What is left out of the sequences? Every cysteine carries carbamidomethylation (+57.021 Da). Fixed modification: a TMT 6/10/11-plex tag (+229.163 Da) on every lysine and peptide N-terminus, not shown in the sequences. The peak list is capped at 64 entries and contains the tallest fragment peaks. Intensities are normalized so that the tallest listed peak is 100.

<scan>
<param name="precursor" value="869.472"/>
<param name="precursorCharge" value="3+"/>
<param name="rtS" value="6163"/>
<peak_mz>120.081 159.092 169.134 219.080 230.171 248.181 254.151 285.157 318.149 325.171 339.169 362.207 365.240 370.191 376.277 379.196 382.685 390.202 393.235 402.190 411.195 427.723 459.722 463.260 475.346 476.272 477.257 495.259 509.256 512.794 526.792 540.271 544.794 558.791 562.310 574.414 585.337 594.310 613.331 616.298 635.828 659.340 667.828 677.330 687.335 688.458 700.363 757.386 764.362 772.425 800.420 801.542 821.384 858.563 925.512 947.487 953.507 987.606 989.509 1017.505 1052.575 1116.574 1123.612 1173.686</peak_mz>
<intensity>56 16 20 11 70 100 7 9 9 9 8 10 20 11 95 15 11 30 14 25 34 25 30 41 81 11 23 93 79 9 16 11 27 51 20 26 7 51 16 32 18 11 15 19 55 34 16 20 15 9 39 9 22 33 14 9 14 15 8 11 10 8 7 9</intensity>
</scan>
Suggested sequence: YM(ox)HSGPVVAM(ox)VWEGLNVVK
Confidence: confident, 99%
Theoretical neutral mass: 2605.3802 Da; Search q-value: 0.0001; Precursor neutral mass: 2605.394 Da
Peak identities:
W immonium 159.092
internal-AM(ox) 219.080
intact tag 230.171
internal-GPV 254.151
internal-GLN 285.157
internal-VAM(ox) 318.149
b3^2 339.169
a1 365.240
y1 376.277
b4^2 382.685
b1 393.235
b5-H2O^2 402.190
b5^2 411.195
b6^2 459.722
y2 475.346
b2-CH4SO 476.272
b7^2 509.256
b2 540.271
b8^2 558.791
y3 574.414
b9^2 594.310
b3-CH4SO 613.331
b10^2 667.828
b3 677.330
y4 688.458
b4-CH4SO 700.363
b5-CH4SO 757.386
b4 764.362
y5 801.542
b5 821.384
y6 858.563
b7-CH4SO 953.507
y7 987.606
a7 989.509
b7 1017.505
b8-CH4SO 1052.575
b8 1116.574
b9-CH4SO 1123.612
y8 1173.686

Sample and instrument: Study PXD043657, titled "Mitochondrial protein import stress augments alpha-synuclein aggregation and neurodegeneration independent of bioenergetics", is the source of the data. Source species: Mus musculus. Protease used: trypsin. Instrument of acquisition: Orbitrap Fusion Lumos.